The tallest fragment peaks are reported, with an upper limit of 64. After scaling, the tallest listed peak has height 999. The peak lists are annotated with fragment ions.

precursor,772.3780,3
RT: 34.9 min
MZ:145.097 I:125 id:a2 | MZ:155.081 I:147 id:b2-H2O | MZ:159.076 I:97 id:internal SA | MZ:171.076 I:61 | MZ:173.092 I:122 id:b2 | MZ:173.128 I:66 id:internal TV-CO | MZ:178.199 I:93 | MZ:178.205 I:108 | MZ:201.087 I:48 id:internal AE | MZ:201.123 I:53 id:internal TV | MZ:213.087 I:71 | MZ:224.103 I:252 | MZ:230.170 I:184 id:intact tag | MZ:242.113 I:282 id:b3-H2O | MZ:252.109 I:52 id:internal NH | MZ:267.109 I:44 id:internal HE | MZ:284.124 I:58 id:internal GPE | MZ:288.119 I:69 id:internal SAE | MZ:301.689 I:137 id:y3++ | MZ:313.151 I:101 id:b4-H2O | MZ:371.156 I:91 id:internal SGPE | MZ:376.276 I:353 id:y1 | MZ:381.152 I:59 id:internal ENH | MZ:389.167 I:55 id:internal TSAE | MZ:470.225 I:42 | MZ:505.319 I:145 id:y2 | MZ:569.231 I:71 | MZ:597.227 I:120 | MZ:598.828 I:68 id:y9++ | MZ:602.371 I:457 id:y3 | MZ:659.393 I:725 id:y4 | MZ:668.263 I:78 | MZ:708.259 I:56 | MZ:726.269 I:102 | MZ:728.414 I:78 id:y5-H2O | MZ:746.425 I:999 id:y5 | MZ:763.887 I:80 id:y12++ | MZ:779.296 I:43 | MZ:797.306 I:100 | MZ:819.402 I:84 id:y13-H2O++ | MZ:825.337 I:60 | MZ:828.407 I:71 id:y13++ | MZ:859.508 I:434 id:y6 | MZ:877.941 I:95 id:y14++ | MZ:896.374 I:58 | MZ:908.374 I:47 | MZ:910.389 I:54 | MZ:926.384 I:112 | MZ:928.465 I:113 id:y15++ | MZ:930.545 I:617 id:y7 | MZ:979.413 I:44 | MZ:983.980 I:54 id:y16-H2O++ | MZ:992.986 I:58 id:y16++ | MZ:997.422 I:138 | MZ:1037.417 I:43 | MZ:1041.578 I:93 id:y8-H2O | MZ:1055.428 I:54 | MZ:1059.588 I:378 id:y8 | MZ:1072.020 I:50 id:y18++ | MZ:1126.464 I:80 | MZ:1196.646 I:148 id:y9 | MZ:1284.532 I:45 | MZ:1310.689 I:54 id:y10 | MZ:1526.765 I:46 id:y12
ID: ATSAETVESENHEALSGPEK[TMT6plex]
Conf.: 99%
Calculated monoisotopic mass: 2314.1128 Da
Mass error: -0.3 ppm
Cleavages seen: 16 of 19
Organism: Mus musculus

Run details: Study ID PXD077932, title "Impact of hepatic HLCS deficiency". The specimen is from Mus musculus. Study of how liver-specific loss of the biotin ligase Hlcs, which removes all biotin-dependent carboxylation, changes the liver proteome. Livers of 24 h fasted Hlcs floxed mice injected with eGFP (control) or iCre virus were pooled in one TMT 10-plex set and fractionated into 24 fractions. Sample details: run type: fraction series; material: liver; genotype: Hlcs floxed; time: 24 h fasted; tmt mix: eGFP-injected control and iCre-injected Hlcs liver knockout; fraction: 18. Digest: trypsin. The instrument in this experiment was Orbitrap Fusion Lumos; ions were fragmented by HCD.